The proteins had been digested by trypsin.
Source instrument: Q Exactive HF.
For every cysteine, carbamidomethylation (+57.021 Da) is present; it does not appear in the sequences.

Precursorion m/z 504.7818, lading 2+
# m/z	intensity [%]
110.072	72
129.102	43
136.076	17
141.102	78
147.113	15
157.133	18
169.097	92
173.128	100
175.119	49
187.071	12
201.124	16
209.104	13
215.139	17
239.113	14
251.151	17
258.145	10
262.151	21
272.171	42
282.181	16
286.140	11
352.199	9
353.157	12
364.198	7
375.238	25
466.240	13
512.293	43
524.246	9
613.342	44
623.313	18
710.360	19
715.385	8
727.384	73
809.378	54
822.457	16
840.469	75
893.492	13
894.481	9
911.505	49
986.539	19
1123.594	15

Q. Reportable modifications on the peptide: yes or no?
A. No modifications to list.

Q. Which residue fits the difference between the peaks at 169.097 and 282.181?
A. The interval measures 113.084 and matches leucine or isoleucine (L/I), residue mass 113.084.

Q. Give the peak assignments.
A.
175.119	y1 +R
262.151	y2 +S
375.238	y3 +L
512.293	y4 +H
613.342	y5 +T
727.384	y6 +N
364.198	y6(2+)
840.469	y7 +L
911.505	y8 +A
169.097	b2 +PA
282.181	b3 +L
710.360	y6-17
822.457	y7-18
893.492	y8-18
894.481	y8-17
141.102	a2
173.128	LS-28 internal
201.124	LS internal
239.113	TH internal
251.151	HL internal
352.199	THL internal
353.157	NTH internal
466.240	LNTH internal
110.072	imm H

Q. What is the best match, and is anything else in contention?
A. PALNTHLSR
Estimated probability: 99%